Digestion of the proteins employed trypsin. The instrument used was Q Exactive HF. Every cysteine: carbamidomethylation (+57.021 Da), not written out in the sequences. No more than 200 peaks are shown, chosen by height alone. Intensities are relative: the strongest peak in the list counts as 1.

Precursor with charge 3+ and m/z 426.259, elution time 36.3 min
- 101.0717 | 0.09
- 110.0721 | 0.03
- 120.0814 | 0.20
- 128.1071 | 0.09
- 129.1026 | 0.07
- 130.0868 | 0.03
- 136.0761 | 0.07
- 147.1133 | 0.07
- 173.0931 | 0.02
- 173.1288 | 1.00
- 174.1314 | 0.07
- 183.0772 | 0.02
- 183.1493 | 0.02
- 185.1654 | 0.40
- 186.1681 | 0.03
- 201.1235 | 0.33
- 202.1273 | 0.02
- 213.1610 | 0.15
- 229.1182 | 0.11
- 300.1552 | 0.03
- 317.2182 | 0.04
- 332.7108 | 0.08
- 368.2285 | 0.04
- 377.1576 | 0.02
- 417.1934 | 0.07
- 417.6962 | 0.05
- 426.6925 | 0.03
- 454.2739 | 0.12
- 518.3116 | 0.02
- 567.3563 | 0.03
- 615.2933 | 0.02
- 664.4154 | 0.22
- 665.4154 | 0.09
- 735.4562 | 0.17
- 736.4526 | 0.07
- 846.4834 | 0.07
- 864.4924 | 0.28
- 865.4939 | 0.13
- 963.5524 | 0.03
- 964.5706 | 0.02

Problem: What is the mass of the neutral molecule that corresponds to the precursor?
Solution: Mass (neutral) 1275.755 Da, computed as (m/z − 1.00728) × 3.

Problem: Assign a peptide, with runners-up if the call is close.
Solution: TVIVEAPIHGLK
How sure: 99%

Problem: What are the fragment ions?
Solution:
imm H 110.0721
y1-H2O 129.1026
y1-NH3 130.0868
y1 147.1133
a2 173.1288
a2 isotope 174.1314
int VI-CO 185.1654
int VI-CO isotope 186.1681
b2 201.1235
b2 isotope 202.1273
int VI 213.1610
int VE 229.1182
int VEA 300.1552
y3 317.2182
y6 2+ 332.7108
y7 2+ 368.2285
y4 454.2739
int PIHGL 518.3116
y5 567.3563
y6 664.4154
y6 isotope 665.4154
y7 735.4562
y8-H2O 846.4834
y8 864.4924
y8 isotope 865.4939
y9 963.5524